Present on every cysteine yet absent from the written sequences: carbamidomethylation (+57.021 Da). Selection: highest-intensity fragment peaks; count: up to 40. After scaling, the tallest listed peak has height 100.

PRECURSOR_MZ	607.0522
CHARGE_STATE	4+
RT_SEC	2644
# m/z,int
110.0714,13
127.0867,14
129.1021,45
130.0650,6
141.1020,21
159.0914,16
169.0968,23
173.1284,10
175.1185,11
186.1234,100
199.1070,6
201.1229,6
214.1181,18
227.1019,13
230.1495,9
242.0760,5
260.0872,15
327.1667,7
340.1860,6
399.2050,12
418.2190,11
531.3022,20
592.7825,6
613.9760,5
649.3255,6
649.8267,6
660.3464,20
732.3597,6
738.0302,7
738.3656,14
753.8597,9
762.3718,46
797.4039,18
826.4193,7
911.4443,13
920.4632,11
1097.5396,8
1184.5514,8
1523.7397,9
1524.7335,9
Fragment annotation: [(175.1185, "y1 +R"), (418.2190, "y3 +GW"), (531.3022, "y4 +L"), (660.3464, "y5 +E"), (797.4039, "y6 +H"), (399.2050, "y6^2"), (911.4443, "y7 +N"), (1184.5514, "y9 +SW"), (592.7825, "y9^2"), (649.3255, "y10^2 +L"), (1523.7397, "y12 +PE"), (762.3718, "y12^2"), (826.4193, "y13^2 +K"), (920.4632, "y15^2 +ST"), (613.9760, "y15^3"), (738.0302, "y19^3"), (214.1181, "b2 +NV"), (753.8597, "y12-NH3^2"), (186.1234, "a2"), (173.1284, "int SL-CO"), (199.1070, "int PE-CO"), (201.1229, "int SL"), (227.1019, "int PE"), (230.1495, "int TK"), (242.0760, "int GDS-H2O"), (260.0872, "int GDS"), (340.1860, "int PEL"), (110.0714, "immonium H"), (159.0914, "immonium W"), (649.8267, "y10^2 M+1"), (738.3656, "y19^3 M+1"), (1524.7335, "y12 M+1")]
Peptide: NVGDSLSTKPELSWNHELGWR (prob. 0.50); else NVGDSISTKPELSWNHELGWR (prob. 0.50)
Mass alone cannot separate the I and L versions.
Precursor neutral mass: 2424.180 Da

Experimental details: Proteolysis was carried out with trypsin. The spectra come from Q Exactive, and fragmentation was by HCD.